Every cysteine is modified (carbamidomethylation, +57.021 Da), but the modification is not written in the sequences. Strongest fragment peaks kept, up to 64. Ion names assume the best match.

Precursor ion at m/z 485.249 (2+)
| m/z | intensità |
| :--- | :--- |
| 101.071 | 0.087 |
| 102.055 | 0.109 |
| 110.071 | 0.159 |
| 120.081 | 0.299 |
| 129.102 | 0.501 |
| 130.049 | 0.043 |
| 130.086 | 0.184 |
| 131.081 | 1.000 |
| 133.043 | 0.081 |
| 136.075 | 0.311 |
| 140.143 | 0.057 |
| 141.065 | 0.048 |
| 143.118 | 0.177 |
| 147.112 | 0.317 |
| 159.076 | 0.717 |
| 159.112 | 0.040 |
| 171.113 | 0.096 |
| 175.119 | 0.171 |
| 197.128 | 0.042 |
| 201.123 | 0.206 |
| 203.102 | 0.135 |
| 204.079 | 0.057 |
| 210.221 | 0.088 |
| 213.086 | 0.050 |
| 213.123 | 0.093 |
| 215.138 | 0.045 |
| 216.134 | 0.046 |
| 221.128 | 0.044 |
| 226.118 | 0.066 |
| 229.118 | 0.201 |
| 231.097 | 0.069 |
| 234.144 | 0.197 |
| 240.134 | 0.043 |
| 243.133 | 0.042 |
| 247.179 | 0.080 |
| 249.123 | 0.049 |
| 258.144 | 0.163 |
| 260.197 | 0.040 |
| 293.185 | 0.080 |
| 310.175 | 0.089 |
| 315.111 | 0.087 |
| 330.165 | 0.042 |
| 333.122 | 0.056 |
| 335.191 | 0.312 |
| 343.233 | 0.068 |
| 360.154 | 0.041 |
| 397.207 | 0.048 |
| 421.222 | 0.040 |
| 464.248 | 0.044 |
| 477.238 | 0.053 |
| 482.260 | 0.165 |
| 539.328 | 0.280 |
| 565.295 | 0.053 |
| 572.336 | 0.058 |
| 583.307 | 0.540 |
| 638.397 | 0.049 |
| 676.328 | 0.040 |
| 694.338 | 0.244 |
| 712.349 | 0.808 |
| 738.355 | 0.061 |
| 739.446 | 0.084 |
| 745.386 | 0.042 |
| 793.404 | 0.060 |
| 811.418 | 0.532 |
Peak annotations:
- imm E, 102.055
- imm F, 120.081
- y1-18, 129.102
- y1-17, 130.086
- a2, 131.081
- b2-18, 141.065
- int AV-28, 143.118
- y1, 147.112
- b2, 159.076
- int AV, 171.113
- int VE-28, 201.123
- int ET-28, 203.102
- int ET-18, 213.086
- y2-18, 216.134
- int TF-28, 221.128
- int VE, 229.118
- int ET, 231.097
- y2, 234.144
- b3-18, 240.134
- int TF, 249.123
- b3, 258.144
- int VET, 330.165
- y3, 335.191
- y7-18(2+), 397.207
- y4-18, 464.248
- y4, 482.260
- y5-18, 565.295
- y5, 583.307
- y6-18, 694.338
- y6, 712.349
- y7-18, 793.404
- y7, 811.418
Hits:
1. SAVETFTSK (0.99)
Chemical formula: C42H68N10O16
Matched intensity: 74%
Stretches of unproven order: S1-A2

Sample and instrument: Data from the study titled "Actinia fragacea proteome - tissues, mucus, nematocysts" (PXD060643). Sample organism: Actinia fragacea. The sample: material: nematocysts; extract: SDT buffer protein extract, trypsin digest. The digesting enzyme was trypsin. Instrument for these spectra: Q Exactive HF.